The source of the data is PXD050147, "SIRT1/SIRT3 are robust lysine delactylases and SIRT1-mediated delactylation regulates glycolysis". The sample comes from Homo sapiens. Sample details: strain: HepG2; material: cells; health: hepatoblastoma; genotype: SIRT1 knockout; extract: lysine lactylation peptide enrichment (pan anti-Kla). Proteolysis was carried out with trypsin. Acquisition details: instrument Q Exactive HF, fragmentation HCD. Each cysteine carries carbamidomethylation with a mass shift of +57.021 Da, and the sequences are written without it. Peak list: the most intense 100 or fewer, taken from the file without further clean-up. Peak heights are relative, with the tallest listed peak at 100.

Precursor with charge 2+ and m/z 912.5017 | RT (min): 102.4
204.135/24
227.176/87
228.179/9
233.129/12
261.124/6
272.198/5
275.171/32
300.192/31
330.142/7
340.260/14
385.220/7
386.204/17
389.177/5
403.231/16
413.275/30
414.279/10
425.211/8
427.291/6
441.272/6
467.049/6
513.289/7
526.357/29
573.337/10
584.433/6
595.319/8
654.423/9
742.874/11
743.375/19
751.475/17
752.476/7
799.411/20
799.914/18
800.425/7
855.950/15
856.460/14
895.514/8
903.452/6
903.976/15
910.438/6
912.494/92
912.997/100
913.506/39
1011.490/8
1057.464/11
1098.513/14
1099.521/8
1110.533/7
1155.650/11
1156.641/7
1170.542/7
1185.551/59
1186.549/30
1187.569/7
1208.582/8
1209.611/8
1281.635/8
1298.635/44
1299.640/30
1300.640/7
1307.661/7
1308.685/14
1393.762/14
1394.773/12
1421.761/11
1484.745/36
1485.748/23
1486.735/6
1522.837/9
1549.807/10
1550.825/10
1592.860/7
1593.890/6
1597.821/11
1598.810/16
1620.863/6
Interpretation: no peptide assigned
Neutral mass: 1822.989 Da